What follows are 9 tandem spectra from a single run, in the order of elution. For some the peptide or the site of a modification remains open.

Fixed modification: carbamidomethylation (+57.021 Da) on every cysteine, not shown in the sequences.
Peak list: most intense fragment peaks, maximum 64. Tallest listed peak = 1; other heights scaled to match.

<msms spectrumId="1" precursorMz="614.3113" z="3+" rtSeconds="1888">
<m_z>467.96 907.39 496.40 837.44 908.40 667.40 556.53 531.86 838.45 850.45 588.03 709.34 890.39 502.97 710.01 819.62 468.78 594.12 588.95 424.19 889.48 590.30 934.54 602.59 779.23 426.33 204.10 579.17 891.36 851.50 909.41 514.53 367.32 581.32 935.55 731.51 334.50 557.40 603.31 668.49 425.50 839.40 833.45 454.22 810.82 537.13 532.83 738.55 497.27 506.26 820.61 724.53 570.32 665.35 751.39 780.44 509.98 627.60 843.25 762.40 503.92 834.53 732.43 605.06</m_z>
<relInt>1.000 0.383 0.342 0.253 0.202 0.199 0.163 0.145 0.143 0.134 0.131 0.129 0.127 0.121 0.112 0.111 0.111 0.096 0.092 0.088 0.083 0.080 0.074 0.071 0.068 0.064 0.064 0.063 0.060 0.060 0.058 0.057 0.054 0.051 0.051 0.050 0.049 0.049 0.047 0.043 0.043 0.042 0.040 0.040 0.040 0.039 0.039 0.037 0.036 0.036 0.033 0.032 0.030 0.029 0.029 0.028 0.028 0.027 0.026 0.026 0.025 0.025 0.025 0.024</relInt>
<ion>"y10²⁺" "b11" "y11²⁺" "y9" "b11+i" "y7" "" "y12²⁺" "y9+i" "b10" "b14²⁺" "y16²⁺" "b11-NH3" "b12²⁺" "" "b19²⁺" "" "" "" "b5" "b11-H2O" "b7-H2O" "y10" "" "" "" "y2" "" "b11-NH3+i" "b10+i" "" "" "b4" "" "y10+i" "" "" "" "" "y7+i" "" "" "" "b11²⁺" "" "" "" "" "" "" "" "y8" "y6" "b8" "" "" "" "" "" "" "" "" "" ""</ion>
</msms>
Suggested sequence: VGPP(ox)GPSGNAGPP(ox)GPP(ox)GPVGK [65%]

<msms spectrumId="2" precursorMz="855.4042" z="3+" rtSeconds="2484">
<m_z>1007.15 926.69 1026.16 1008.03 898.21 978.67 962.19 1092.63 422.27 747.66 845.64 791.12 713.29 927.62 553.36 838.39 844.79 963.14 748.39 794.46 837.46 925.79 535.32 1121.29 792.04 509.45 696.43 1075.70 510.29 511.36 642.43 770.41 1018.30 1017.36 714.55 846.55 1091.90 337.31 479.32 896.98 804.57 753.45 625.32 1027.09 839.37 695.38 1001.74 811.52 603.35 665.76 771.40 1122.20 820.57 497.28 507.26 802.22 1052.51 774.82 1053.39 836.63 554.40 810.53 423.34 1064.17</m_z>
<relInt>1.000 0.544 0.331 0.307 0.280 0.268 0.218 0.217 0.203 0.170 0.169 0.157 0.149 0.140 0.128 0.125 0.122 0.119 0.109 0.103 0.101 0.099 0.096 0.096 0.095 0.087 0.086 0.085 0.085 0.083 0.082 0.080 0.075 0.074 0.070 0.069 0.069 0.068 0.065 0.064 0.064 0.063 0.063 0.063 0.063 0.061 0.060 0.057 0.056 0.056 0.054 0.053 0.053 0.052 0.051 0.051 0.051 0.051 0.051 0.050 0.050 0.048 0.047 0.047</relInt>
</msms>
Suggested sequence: unidentified

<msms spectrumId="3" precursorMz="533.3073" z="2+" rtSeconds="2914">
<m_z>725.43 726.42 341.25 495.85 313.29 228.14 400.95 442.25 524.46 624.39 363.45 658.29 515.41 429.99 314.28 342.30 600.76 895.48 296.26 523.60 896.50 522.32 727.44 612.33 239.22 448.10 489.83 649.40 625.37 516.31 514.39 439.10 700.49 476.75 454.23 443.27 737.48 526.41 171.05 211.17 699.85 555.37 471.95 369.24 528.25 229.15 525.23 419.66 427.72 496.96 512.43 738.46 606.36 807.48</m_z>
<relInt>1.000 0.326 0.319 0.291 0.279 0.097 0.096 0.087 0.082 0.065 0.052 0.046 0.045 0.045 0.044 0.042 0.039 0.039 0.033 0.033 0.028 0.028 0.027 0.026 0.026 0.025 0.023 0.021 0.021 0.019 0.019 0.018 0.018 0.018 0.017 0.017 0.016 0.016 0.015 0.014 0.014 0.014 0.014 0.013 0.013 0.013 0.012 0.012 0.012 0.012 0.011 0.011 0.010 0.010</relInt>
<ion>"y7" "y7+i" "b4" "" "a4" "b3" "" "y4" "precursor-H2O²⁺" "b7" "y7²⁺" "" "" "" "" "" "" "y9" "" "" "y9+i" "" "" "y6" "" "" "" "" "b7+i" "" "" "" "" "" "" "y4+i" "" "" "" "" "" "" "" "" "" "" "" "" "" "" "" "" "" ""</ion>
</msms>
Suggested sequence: GIGLP(ox)GLP(ox)GPR [75%]

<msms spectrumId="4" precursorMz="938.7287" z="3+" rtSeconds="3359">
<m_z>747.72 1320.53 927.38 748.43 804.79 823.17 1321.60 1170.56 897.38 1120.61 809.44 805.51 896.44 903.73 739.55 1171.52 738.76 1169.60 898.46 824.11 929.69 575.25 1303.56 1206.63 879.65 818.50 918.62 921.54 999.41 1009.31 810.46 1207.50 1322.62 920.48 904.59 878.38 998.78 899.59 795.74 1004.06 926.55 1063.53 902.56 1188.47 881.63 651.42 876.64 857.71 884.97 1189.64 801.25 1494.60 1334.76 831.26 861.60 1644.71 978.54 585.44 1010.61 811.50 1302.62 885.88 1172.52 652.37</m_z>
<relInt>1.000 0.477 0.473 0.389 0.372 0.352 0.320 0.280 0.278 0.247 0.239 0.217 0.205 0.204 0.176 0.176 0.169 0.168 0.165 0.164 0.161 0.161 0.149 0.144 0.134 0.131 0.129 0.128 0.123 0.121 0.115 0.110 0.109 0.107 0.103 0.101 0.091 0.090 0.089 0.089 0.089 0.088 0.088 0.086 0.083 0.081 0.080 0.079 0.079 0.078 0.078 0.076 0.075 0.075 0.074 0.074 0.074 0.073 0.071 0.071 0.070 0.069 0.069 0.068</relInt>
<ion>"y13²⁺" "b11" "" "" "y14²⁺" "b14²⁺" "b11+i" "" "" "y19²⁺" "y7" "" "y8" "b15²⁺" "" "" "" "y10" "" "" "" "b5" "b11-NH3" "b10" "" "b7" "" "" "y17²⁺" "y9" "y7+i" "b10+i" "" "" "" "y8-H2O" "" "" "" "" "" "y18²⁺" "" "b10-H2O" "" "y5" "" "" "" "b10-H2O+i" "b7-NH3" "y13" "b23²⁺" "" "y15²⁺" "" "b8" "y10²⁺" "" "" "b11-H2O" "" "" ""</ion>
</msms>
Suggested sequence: TCVDVNECDLNPN(deam)ICLSGTCENTK [75%] or TCVDVNECDLNPNICLSGTCEN(deam)TK [15%]
Too few site-determining ions to place the modification firmly.
Species: Rattus norvegicus

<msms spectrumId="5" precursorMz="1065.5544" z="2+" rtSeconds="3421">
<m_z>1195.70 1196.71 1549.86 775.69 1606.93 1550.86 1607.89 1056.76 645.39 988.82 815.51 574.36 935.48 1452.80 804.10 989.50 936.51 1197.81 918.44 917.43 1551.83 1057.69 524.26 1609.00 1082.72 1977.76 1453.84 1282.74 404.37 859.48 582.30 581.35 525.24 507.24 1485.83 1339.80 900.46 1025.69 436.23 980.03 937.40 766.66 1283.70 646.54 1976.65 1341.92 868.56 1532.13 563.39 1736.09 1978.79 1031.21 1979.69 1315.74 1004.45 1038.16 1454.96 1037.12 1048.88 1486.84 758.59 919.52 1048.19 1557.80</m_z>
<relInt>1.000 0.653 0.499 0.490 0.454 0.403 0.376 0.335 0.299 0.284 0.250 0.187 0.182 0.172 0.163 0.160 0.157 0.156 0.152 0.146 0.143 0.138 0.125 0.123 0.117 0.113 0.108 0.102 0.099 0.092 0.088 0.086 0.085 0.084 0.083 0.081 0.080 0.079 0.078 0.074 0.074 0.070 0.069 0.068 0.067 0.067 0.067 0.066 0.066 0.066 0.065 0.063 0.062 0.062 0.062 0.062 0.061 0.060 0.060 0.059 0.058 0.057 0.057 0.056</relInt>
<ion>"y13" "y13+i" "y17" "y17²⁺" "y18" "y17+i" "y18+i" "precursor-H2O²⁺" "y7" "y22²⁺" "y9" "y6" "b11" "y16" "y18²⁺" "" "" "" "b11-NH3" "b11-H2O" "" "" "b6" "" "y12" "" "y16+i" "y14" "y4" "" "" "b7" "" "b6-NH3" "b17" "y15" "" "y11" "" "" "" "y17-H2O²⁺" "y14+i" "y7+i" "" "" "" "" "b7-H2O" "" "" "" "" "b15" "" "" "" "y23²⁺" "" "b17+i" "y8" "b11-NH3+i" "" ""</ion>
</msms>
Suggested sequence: GPP(ox)GAQGPP(ox)GSP(ox)GPLGIAGLTGAR [70%]

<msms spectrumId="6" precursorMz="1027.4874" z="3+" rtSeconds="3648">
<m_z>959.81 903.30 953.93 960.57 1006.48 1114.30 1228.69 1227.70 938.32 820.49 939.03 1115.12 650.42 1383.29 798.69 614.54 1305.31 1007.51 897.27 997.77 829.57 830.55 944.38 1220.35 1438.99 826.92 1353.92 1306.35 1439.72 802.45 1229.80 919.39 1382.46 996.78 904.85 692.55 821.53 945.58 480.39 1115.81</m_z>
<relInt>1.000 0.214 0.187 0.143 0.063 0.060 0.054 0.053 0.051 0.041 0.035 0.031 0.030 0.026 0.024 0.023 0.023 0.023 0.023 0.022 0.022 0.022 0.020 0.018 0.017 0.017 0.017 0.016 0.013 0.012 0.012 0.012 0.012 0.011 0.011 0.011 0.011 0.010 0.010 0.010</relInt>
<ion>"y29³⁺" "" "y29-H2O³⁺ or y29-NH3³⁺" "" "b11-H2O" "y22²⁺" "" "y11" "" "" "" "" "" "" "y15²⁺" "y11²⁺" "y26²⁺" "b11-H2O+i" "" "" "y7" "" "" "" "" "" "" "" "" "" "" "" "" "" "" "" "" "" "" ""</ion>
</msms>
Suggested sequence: GFP(ox)GPP(ox)GPDGLP(ox)GSM(ox)GP(ox)PGTPSVDHGFLVTR [25%] or GFP(ox)GPPGP(ox)DGLP(ox)GSM(ox)GPP(ox)GTPSVDHGFLVTR [10%]
Too few site-determining ions to place the modification firmly.

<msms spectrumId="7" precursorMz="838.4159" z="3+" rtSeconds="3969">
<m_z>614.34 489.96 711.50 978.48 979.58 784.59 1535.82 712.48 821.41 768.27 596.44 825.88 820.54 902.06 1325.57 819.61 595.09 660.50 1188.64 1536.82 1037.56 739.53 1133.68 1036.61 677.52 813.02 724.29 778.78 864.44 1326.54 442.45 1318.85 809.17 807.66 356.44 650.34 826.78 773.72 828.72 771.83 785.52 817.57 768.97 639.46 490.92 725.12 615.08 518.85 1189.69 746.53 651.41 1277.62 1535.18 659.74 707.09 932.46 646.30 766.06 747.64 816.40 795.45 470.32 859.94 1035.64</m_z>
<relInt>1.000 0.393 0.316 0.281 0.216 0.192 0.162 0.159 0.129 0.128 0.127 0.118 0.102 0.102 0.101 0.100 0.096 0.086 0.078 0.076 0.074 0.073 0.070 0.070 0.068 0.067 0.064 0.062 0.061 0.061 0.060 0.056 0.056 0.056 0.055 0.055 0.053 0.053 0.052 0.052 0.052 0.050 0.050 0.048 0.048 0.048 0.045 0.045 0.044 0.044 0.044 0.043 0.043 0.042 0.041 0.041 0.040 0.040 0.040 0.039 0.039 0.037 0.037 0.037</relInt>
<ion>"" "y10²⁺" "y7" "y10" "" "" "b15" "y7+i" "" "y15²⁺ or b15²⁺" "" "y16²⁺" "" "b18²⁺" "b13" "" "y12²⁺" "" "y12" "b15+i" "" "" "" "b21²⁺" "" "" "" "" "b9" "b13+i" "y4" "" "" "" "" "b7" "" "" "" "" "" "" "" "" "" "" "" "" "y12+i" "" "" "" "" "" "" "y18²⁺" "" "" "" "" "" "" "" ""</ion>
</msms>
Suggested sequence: GEP(ox)GPPVDVDSCVPIPGLP(ox)GVP(ox)GPR [30%]

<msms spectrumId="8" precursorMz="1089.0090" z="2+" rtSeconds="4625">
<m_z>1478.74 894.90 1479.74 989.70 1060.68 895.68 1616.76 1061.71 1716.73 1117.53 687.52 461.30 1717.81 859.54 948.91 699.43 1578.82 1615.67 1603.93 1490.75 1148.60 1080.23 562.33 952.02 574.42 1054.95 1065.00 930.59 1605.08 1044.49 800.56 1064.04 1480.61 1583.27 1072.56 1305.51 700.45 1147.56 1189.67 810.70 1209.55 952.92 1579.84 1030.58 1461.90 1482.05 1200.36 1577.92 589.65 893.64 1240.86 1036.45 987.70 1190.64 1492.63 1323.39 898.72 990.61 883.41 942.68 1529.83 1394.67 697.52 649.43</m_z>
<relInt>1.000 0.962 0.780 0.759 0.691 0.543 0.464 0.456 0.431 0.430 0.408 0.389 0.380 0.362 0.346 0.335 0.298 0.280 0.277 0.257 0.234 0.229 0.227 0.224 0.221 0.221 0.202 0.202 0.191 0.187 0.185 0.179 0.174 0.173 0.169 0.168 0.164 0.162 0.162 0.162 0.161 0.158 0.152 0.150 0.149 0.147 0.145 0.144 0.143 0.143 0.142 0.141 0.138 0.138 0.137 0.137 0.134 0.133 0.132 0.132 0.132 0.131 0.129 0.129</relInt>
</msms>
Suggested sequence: no confident match

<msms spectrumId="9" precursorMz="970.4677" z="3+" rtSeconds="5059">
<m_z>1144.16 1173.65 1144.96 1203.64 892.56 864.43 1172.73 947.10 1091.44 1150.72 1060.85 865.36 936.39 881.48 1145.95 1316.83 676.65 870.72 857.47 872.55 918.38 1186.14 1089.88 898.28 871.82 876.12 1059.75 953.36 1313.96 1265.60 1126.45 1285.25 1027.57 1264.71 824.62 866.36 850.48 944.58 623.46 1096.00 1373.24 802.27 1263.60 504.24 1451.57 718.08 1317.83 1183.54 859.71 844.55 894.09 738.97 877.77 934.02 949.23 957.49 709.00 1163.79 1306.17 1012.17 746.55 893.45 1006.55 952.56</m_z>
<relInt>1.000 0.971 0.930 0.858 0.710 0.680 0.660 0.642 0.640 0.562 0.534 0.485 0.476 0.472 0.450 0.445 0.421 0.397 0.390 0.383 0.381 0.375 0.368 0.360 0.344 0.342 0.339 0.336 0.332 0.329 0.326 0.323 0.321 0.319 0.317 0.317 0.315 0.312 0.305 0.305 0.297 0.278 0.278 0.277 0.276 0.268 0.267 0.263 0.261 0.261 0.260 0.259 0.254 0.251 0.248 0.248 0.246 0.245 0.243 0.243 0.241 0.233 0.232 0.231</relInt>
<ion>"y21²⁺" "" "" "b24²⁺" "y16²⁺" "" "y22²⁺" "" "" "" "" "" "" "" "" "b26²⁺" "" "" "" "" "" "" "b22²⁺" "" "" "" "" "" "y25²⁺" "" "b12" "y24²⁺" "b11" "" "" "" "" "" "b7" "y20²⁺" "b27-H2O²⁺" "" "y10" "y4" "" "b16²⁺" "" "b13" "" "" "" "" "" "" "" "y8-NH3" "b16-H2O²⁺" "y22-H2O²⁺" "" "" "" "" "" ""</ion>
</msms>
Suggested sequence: GPEGPQGPP(ox)GHVGPPGPDECEILDIIMK [65%]

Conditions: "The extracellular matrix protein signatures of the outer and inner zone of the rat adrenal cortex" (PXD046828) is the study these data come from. In terms of species, the sample is from Rattus norvegicus. The sample: strain: Sprague-Dawley; extract: decellularized extracellular matrix; sex: female. The protein sample was treated with trypsin for digestion. Tandem mass spectra were obtained on LTQ Orbitrap Velos by means of CID fragmentation. The fragment scans are low resolution (about ±0.5 m/z).